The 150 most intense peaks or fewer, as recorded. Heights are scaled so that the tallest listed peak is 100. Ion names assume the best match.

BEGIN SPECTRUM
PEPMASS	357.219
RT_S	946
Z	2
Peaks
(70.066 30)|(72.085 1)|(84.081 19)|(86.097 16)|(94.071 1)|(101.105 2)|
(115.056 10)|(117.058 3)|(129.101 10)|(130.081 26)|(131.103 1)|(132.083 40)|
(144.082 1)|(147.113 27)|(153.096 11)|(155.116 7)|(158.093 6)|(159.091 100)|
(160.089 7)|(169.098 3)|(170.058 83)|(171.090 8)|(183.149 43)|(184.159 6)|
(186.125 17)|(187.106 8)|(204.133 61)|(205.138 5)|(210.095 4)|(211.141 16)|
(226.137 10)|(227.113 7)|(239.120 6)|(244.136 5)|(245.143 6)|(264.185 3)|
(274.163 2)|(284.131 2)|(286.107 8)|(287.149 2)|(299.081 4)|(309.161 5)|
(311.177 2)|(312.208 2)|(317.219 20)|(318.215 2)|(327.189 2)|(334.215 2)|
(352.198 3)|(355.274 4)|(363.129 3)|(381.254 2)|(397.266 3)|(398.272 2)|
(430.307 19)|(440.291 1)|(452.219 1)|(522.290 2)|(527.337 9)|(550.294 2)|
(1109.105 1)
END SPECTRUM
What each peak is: y1 +K at 147.11, y2 +G at 204.13, b2 +KG at 186.13, y1-H2O at 129.10, y2-NH3 at 187.11, b2-NH3 at 169.10, b6-NH3 at 550.29, a1 at 101.11, immonium P at 70.07, immonium K-NH3 at 84.08, immonium L/I at 86.10, y2 13C at 205.14
Putative peptide: KGLNPGK
Conf.: 0.98
Not ruled out: none close
Modifications: none | Monoisotopic mass: 712.4232 Da | Cleavages seen: 3 of 6 | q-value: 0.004 | Observed mass: 712.423 Da | Termini: one end was not made by the enzyme | Residues whose order the peaks leave open: K1-G2, L3-P5

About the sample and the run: Taxonomy: Apis mellifera. Recorded for this sample: material: sperm; time: adult male, 2-3 weeks after emergence; method: MudPIT, strong cation exchange then C18, Agilent QTOF. Protein digestion was performed with trypsin.